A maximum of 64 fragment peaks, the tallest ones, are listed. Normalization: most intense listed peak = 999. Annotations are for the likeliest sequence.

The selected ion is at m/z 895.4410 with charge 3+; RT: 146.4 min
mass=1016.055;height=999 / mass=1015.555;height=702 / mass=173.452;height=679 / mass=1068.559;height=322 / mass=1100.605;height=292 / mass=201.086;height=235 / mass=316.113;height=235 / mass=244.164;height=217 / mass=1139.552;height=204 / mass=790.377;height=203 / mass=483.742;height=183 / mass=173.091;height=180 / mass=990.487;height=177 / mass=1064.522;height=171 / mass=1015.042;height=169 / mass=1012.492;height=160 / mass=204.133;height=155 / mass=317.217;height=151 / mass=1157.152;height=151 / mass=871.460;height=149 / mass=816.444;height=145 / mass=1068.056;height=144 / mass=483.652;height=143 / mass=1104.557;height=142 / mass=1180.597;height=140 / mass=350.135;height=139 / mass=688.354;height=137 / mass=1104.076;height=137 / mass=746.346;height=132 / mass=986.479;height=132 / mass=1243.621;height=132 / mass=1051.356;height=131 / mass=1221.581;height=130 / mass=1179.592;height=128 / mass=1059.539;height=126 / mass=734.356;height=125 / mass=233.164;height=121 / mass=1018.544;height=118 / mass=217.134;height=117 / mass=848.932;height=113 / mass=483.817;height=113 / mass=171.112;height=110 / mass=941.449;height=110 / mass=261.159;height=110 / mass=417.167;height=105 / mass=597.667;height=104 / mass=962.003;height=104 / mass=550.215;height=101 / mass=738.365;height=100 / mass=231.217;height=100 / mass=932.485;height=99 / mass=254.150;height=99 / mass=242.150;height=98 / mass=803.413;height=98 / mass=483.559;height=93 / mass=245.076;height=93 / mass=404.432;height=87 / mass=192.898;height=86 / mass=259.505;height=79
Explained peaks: y19++ isotope = 1068.559, b2+ = 201.086, b3+ = 316.113, a2+ = 173.091, y2+ = 204.133, y3+ = 317.217, y7+ = 816.444, y19++ = 1068.056, y10+ isotope = 1180.597, y10+ = 1179.592, y19-NH3++ = 1059.539, b5+ = 550.215
Top candidate: AEDYALTIGSHSFIDTFEEQLIGK (90%)
Mods: none
Formula: C121H182N28O41
Precursor error: -0.2 ppm
Intensity explained: 20%
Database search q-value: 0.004
Protein: Trigger factor (tig, A0A3E2VFI7)
Location: 184-207
Species: Enterocloster citroniae
Precursor neutral mass: 2683.301 Da
Order not fixed by the main ion series: A1-E2, Y4-A5, L6-I14, D15-F17, E18-L21, G23-K24

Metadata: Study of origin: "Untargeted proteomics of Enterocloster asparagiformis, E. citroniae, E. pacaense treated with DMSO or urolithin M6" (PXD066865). Conditions of this sample: material: cell lysate; treatment: vehicle (DMSO); time: 4 h. The sample was digested using trypsin. The instrument in this experiment was Orbitrap Fusion.